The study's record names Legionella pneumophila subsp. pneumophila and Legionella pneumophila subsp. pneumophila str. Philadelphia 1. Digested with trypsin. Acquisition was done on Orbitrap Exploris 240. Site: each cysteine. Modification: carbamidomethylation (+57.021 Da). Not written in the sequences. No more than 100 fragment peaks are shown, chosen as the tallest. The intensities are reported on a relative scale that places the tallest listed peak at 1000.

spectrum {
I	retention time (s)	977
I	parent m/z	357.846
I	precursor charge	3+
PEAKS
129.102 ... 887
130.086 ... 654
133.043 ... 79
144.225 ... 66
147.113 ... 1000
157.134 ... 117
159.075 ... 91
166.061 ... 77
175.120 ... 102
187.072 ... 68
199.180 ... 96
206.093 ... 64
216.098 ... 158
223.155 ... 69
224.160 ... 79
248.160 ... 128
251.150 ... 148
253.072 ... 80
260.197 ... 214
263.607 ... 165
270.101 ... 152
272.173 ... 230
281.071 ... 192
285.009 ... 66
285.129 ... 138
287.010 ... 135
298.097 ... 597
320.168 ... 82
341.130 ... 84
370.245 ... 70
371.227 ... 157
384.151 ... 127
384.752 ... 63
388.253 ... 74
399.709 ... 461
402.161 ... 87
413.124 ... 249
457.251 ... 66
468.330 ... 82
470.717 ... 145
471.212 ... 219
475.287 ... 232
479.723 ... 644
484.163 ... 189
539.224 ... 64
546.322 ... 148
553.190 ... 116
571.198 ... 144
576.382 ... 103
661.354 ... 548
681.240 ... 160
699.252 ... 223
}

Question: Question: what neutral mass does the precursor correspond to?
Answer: 1070.516 Da, calculated as (m/z − 1.00728) × 3.

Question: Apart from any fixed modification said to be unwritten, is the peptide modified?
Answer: None to report.

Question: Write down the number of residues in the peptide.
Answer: Number of residues: 9.

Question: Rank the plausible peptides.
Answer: LCHDASQIK (almost certain, 99%)

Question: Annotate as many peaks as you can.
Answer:
147.113 y1
260.197 y2
388.253 y3
475.287 y4
546.322 y5
661.354 y6
399.709 y7++
479.723 y8++
206.093 b3++
263.607 b4++
129.102 y1-H2O
130.086 y1-NH3
370.245 y3-H2O
371.227 y3-NH3
470.717 y8-H2O++
471.212 y8-NH3++
159.075 int AS
187.072 int DA
216.098 int SQ
270.101 int CH-CO
298.097 int CH
402.161 int DASQ
413.124 int CHD
484.163 int CHDA
133.043 immonium C(cam)